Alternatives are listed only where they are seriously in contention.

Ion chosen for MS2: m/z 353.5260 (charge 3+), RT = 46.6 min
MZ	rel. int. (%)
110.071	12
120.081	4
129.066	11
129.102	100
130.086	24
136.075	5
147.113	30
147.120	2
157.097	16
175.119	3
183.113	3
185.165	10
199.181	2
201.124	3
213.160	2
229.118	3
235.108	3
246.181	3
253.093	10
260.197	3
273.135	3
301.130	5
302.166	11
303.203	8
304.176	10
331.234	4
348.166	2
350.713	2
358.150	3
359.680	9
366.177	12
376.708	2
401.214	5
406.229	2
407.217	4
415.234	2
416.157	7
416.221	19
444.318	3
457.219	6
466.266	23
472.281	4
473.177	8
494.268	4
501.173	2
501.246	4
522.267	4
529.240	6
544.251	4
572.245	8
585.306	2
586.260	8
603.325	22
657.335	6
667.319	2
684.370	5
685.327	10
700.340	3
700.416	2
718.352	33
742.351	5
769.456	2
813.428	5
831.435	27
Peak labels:
110.071,immonium H
129.066,b(2)
129.102,y(1)-H2O
130.086,y(1)-NH3
136.075,immonium Y
147.113,y(1)
157.097,GV internal
185.165,VL-CO internal
201.124,LD-CO internal
213.160,VL internal
229.118,LD internal
246.181,y(2)
253.093,DH internal
273.135,HY-CO internal
301.130,HY internal
302.166,y(5)^2+
303.203,y(3)
358.150,HYG internal
359.680,y(6)^2+
366.177,LDH internal
407.217,y(7)-H2O^2+
416.157,DHY internal
416.221,y(7)^2+
457.219,HYGV internal
466.266,y(4)
473.177,DHYG internal
494.268,y(9)^2+
529.240,LDHY internal
603.325,y(5)
700.340,y(6)-H2O
718.352,y(6)
813.428,y(7)-H2O
831.435,y(7)
Assignment: AGVLDHYGVK
Confidence: secure
Modified residues: none | Molecular formula: C48H75N13O14 | Calculated mass: 1057.5556 Da | Mass error: +0.5 ppm | Bonds covered: 9 of 9 | Precursor neutral mass: 1057.556 Da | Order taken from the database: none

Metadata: The protein sample was treated with trypsin for digestion. Recorded with HCD fragmentation (instrument: Orbitrap Exploris 480).